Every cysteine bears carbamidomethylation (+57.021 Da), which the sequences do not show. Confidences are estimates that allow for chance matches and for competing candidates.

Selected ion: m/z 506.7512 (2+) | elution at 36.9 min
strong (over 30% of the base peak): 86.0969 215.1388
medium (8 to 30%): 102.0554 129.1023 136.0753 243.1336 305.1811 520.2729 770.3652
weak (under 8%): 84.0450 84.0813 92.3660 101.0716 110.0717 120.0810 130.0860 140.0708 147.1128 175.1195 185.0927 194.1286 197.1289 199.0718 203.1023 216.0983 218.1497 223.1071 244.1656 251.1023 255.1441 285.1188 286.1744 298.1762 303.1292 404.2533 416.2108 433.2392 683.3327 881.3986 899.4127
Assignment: LESYSQSAK - 99%
PTMs: none
Share of listed intensity explained: 91%
Bonds covered: 8 of 8
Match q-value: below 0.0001
Identified fragments:
- y1, 147.1128
- y2, 218.1497
- y3, 305.1811
- y4, 433.2392
- y5, 520.2729
- y6, 683.3327
- y7, 770.3652
- y8, 899.4127
- b2, 243.1336
- y1-H2O, 129.1023
- y1-NH3, 130.0860
- y4-NH3, 416.2108
- y8-H2O, 881.3986
- a2, 215.1388
- internal SQ, 216.0983
- internal SY-CO, 223.1071
- internal SY, 251.1023
- internal SQS-H2O, 285.1188
- internal SQS, 303.1292
- immonium E-H2O, 84.0450
- immonium K-NH3, 84.0813
- immonium L/I, 86.0969
- immonium Q, 101.0716
- immonium E, 102.0554
- immonium Y, 136.0753

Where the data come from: Organism of origin: Glycine max. The sample: material: leaf; setting: growth chamber, vermiculite; time: 28 days after planting. The enzyme used for digestion was trypsin. What were the spectra measured on? Q Exactive HF.